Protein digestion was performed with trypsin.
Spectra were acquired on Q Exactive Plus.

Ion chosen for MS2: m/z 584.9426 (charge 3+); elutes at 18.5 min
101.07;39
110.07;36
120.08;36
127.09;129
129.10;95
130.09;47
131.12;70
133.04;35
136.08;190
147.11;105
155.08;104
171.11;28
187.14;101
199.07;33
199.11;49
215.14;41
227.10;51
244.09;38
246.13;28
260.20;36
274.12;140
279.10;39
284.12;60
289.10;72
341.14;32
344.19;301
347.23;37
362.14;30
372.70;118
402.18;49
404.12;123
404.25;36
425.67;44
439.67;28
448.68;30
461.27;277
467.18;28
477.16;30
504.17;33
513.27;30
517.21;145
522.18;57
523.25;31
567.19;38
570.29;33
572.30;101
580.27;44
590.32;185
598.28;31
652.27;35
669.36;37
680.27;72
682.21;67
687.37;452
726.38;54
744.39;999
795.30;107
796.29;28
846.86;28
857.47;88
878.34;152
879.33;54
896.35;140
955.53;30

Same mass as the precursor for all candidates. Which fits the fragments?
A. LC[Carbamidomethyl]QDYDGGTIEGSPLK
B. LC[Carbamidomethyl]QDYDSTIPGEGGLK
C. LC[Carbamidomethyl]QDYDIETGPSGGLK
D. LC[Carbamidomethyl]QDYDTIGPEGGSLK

Option D. Per candidate, the matched b and y ions number 7 for A, 7 for B, 8 for C and 17 for D.

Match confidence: confident, 99%
Interpreted peaks:
* 101.07 = imm. Q
* 127.09 = int GP-CO
* 129.10 = y1-H2O
* 130.09 = y1-NH3
* 133.04 = imm. C(cam)
* 136.08 = imm. Y
* 147.11 = y1
* 155.08 = int GP
* 171.11 = int IG
* 187.14 = int TI-CO
* 199.11 = int PE-CO
* 215.14 = int TI
* 227.10 = int PE
* 244.09 = int QD
* 246.13 = a2
* 260.20 = y2
* 274.12 = b2
* 279.10 = int DY
* 284.12 = int GPE
* 289.10 = int C[Carbamidomethyl]Q
* 341.14 = int GPEG
* 344.19 = y7^2+
* 347.23 = y3
* 372.70 = y8^2+
* 402.18 = b3
* 404.12 = int C[Carbamidomethyl]QD
* 404.25 = y4
* 461.27 = y5
* 517.21 = b4
* 522.18 = int QDYD
* 567.19 = int C[Carbamidomethyl]QDY
* 572.30 = y6-H2O
* 590.32 = y6
* 652.27 = a5
* 669.36 = y7-H2O
* 680.27 = b5
* 687.37 = y7
* 726.38 = y8-H2O
* 744.39 = y8
* 795.30 = b6
* 857.47 = y9
* 878.34 = b7-H2O
* 879.33 = b7-NH3
* 896.35 = b7